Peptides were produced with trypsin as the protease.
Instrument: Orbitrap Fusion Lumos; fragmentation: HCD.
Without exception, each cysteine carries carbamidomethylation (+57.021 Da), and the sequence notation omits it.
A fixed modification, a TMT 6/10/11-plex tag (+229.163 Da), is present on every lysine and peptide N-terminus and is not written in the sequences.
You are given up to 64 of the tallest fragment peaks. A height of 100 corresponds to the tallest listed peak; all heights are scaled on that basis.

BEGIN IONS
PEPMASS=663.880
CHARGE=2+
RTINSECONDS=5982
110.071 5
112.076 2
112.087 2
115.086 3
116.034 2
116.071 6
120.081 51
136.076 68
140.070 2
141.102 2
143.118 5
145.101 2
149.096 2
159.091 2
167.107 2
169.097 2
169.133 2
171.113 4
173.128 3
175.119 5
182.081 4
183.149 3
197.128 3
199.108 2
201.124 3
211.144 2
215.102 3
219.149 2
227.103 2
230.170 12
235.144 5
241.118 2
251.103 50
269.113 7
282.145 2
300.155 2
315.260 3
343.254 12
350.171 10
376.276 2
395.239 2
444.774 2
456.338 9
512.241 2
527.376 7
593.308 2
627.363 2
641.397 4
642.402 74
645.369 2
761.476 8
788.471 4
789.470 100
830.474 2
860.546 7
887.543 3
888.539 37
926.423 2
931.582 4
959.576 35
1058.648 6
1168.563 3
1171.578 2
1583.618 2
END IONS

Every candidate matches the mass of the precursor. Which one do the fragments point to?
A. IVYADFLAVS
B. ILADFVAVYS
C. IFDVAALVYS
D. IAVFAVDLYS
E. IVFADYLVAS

Candidate B, ILADFVAVYS. Series b and y, matched ions: 1 for A, 9 for B, 4 for C, 3 for D and 1 for E.

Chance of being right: 0.99
Labelled peaks:
m/z 789.47: b5
m/z 642.40: b4
m/z 136.08: imm Y
m/z 120.08: imm F
m/z 251.10: y2-H2O
m/z 888.54: b6
m/z 959.58: b7
m/z 230.17: cleaved tag
m/z 343.25: b1
m/z 350.17: y3-H2O
m/z 456.34: b2
m/z 761.48: a5
m/z 860.55: a6
m/z 527.38: b3
m/z 269.11: y2
m/z 1058.65: b8
m/z 143.12: internal VA-CO
m/z 931.58: a7
m/z 171.11: internal VA
m/z 315.26: a1
m/z 300.16: internal LAD